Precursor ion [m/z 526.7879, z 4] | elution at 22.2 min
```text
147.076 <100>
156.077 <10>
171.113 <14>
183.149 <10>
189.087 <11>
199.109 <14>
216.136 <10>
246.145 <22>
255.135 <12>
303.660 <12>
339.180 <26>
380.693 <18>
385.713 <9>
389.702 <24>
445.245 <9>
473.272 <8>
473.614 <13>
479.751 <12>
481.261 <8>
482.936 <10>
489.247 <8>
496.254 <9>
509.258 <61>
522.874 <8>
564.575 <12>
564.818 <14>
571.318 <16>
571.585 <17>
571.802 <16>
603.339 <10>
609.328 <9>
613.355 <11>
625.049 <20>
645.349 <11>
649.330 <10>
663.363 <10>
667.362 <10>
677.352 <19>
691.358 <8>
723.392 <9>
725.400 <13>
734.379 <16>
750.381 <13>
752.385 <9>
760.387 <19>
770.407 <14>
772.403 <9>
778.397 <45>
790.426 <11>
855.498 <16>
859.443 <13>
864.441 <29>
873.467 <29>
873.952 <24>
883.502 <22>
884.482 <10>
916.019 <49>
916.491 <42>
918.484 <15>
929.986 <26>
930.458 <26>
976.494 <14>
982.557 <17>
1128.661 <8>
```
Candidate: RHSQPATPTPLQSRTSIVQ - 99%
Modified residues: none
Elemental formula: C89H150N30O29
Calculated monoisotopic mass: 2103.1185 Da
Matched intensity: 51%
From protein: PDZ and LIM domain protein 7 (PDLIM7, Q9NR12)
Residues: 245-263
Species: Homo sapiens
Stretches of unproven order: R1-Q4, P8-T9, P10-L11, S13-S16
Assignments:
147.076	y1+
171.113	internal TP-CO
189.087	internal TS
199.109	internal TP
246.145	y2+
255.135	b4++
303.660	b5++
339.180	b6++
380.693	b7-H2O++
389.702	b7++
479.751	b9-H2O++
481.261	a4+
509.258	b4+
564.818	y10++
649.330	b12-NH3++
677.352	b6+
760.387	b7-H2O+
770.407	b14-H2O++
778.397	b7+
790.426	y7+
864.441	b16-H2O++
873.467	b16++
918.484	y8+
929.986	b17++
976.494	b9+

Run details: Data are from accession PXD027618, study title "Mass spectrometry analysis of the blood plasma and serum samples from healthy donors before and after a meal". Taxon: Homo sapiens. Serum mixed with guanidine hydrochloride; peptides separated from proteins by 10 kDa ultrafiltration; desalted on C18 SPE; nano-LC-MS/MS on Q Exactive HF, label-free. Recorded for this sample: material: blood serum; clinical group: healthy; extract: endogenous peptides (below 10 kDa ultrafiltrate, C18 desalted). The peptides were not produced by a protease digestion step. Instrument used: Q Exactive HF.